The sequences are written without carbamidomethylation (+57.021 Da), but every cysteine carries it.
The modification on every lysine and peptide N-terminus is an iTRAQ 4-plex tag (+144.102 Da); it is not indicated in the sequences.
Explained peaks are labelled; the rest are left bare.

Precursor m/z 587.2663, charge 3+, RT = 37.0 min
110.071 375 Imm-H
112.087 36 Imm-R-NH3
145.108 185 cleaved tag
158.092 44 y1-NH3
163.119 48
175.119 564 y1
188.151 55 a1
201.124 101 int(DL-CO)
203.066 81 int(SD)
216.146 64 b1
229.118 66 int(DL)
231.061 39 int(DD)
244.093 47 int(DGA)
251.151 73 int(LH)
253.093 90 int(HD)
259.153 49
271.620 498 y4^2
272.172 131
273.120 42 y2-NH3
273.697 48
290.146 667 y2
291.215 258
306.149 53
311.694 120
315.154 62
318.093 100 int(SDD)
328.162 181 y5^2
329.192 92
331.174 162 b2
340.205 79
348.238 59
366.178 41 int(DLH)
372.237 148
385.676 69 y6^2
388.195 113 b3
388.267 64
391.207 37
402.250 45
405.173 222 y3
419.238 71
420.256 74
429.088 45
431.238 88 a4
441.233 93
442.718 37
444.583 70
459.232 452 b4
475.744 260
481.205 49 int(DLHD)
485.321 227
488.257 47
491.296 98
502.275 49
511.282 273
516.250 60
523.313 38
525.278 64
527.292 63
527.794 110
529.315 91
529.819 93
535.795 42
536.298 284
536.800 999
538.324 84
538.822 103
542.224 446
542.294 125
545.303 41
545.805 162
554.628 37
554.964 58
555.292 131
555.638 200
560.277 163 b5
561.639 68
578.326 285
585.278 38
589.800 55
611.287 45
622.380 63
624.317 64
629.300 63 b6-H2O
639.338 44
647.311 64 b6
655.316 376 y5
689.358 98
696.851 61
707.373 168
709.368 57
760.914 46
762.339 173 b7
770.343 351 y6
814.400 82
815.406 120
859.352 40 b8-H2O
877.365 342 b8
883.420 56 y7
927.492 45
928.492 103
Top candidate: ADGATSDDLDLHDDR - 99%
Calculated monoisotopic mass: 1758.7778 Da; Backbone bonds with an ion: 14 of 14; Protein's organism: Homo sapiens; Observed mass: 1758.777 Da; Order taken from the database: none

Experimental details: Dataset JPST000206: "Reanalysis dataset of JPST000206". Biological source: Homo sapiens. Conditions of this sample: strain: HCT116; material: cells; extract: IMAC phosphopeptide enrichment; itraq mix: metastatic clone (116, 117) and non-metastatic parent clone (114, 115). The peptides result from digestion with trypsin. The measurements were made on LTQ Orbitrap Velos.